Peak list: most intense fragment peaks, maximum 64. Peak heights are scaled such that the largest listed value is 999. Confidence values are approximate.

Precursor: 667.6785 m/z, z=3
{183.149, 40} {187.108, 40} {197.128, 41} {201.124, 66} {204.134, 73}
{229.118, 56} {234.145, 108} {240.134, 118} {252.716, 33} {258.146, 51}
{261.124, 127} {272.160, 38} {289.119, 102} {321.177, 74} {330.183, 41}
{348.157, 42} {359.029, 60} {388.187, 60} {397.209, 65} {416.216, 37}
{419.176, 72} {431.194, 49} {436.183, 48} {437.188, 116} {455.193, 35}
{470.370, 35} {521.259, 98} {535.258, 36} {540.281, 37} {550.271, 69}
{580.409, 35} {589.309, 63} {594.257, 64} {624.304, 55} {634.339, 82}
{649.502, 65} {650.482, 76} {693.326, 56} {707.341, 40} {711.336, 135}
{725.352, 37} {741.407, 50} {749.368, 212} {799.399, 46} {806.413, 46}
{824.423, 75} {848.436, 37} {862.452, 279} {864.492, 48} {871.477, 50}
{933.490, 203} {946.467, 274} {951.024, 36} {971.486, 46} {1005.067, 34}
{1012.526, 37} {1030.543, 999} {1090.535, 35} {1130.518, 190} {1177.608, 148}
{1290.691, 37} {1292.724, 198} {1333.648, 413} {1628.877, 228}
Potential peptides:
1. VTFAEYIFPALDLAESSK | near certain, 99%
PTMs: none; Calculated mass: 2000.0143 Da; Intensity explained: 47%; Cleavages seen: 11 of 17; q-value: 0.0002; Measured neutral mass: 2000.014 Da; Residues whose order the peaks leave open: V1-T2, F3-Y6, A14-E15, S17-K18
Ion assignments: 1030.54: y10+, 862.45: y8+, 749.37: y7+, 933.49: y9+, 1177.61: y11+, 711.34: b6+, 234.15: y2+, 521.26: y5+, 634.34: y6+, 824.42: b7+, 321.18: y3+, 201.12: b2+, 397.21: int PALD, 589.31: y11++, 693.33: b6-H2O+, 229.12: int LD, 806.41: b7-H2O+, 971.49: b8+, 348.16: int FAE, 330.18: b3-H2O+, 1290.69: y12+, 1012.53: y10-H2O+

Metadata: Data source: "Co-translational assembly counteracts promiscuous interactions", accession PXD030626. The sample was prepared from Saccharomyces cerevisiae. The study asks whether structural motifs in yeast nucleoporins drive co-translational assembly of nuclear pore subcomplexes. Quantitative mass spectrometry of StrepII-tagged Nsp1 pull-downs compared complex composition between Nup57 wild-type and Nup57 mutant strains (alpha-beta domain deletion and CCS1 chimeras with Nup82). Sample conditions: material: affinity pull-down eluate. The enzyme used for digestion was trypsin. Acquired on Orbitrap Fusion Lumos. Processing: isotope clusters collapsed and converted to charge 1; other peaks left as measured.